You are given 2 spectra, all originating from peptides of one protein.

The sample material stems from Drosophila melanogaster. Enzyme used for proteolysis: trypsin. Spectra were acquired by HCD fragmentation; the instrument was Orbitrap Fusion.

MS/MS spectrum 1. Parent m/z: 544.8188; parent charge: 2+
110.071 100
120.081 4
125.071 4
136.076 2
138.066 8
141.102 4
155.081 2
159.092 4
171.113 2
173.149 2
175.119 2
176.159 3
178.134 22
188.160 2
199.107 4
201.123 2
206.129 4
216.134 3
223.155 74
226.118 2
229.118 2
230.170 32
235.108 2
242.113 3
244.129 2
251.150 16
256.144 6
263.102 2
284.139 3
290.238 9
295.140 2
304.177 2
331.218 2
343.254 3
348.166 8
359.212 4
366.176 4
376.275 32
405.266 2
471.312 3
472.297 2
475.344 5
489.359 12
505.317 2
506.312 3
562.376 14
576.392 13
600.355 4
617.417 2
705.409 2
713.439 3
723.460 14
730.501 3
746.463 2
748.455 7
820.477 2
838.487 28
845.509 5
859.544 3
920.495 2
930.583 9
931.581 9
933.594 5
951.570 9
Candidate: HIDFSLK(+229.16) (99%)
Matched peaks: immonium H (110.07) | immonium F (120.08) | internal SL (201.12) | a2 (223.16) | internal ID (229.12) | tag ion (230.17) | internal FS (235.11) | b2 (251.15) | internal DF (263.10) | b3-18 (348.17) | b3 (366.18) | y1 (376.28) | y2 (489.36) | y3 (576.39) | y4 (723.46) | y5-18 (820.48) | y5 (838.49) | y6 (951.57)

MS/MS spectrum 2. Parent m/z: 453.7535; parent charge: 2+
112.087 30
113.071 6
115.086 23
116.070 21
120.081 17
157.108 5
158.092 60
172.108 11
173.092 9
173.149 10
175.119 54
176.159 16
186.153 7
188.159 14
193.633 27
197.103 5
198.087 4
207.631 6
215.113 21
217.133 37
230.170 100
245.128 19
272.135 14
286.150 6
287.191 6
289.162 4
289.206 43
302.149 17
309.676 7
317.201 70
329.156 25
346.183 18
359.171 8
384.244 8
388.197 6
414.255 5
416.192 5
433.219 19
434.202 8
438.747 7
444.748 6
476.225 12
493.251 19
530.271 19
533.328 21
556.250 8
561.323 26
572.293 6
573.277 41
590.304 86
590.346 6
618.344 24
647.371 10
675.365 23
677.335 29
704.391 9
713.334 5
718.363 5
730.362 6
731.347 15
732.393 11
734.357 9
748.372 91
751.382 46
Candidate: (+229.16)-SPFGGGR (99%)
Matched peaks: immonium R-17 (112.09) | immonium F (120.08) | y1-18 (157.11) | y1-17 (158.09) | y1 (175.12) | y2-17 (215.11) | internal PF-28 (217.13) | tag ion (230.17) | internal PF (245.13) | y3-17 (272.14) | y3 (289.16) | a1 (289.21) | internal PFG (302.15) | b1 (317.20) | y4-17 (329.16) | y4 (346.18) | internal PFGG (359.17) | b2 (414.26) | internal PFGGG (416.19) | precursor-18^2+ (444.75) | y5-17 (476.23) | y5 (493.25) | a3 (533.33) | b3 (561.32) | y6-17 (573.28) | y6 (590.30) | a4 (590.35) | b4 (618.34) | a5 (647.37) | b5 (675.37) | a6 (704.39) | b6 (732.39)

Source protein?
Small ribosomal subunit protein uS4 (RpS9, P55935).

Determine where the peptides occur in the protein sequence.
HIDFSLK (157-163), SPFGGGR (164-170).

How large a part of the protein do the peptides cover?
Residues covered: 14; residues in the protein: 195; coverage: 7%.